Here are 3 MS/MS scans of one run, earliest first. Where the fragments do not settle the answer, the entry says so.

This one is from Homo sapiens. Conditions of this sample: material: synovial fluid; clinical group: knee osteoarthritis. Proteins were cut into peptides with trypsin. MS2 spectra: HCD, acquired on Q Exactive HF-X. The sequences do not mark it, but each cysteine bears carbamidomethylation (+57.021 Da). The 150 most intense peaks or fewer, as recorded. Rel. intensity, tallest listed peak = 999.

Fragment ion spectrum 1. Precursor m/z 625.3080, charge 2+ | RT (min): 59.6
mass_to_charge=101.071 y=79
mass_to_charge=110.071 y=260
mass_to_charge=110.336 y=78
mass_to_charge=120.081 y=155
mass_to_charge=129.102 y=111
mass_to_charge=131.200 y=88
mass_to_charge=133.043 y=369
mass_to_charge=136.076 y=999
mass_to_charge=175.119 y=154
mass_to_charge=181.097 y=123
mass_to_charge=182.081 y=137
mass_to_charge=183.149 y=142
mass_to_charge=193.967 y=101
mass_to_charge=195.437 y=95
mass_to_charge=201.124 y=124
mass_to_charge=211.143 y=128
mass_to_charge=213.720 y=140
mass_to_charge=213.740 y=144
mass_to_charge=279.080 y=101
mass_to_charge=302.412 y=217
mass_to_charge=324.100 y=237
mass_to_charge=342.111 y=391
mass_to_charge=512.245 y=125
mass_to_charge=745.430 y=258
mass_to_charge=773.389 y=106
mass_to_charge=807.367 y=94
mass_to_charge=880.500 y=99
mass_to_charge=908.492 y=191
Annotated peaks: none
Possible peptides: none found

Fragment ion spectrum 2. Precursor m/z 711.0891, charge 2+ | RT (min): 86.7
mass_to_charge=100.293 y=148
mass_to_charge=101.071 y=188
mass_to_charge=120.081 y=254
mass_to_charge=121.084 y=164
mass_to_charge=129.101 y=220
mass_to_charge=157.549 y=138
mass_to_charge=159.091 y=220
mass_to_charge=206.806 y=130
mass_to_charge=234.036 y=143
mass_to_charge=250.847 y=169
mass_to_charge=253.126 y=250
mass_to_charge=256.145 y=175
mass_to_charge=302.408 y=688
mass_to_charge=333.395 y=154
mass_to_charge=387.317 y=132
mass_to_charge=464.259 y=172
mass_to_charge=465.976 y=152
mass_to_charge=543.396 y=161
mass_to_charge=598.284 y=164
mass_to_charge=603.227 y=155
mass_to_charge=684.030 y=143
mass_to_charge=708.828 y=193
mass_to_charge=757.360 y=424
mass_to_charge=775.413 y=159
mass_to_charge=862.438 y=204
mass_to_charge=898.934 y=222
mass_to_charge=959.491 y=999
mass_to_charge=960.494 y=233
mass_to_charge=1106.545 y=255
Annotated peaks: none
Possible peptides: unknown

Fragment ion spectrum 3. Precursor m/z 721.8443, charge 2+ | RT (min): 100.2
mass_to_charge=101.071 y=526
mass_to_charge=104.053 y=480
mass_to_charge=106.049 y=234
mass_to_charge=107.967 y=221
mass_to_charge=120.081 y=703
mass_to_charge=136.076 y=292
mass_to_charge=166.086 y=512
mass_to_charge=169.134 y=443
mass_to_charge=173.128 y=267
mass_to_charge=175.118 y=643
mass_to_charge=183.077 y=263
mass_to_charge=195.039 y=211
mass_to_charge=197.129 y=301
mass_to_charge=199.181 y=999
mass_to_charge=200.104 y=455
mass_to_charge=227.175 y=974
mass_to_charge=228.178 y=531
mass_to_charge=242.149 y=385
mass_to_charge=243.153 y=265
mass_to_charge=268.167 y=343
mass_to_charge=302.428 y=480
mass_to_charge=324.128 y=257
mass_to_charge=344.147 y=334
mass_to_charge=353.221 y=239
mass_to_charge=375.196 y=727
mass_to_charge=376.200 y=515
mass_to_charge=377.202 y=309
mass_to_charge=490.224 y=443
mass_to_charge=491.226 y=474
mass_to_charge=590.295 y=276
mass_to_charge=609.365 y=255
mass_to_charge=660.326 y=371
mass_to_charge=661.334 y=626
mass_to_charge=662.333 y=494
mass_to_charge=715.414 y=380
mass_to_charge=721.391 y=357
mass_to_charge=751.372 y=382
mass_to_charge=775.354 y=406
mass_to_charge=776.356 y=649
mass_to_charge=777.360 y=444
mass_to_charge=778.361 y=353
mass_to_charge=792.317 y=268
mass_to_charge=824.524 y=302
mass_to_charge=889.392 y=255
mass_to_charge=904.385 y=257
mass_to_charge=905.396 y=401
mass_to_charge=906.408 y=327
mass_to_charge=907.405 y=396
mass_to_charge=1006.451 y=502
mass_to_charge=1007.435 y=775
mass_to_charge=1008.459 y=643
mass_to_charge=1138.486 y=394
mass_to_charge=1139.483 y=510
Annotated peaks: none
Possible peptides: unknown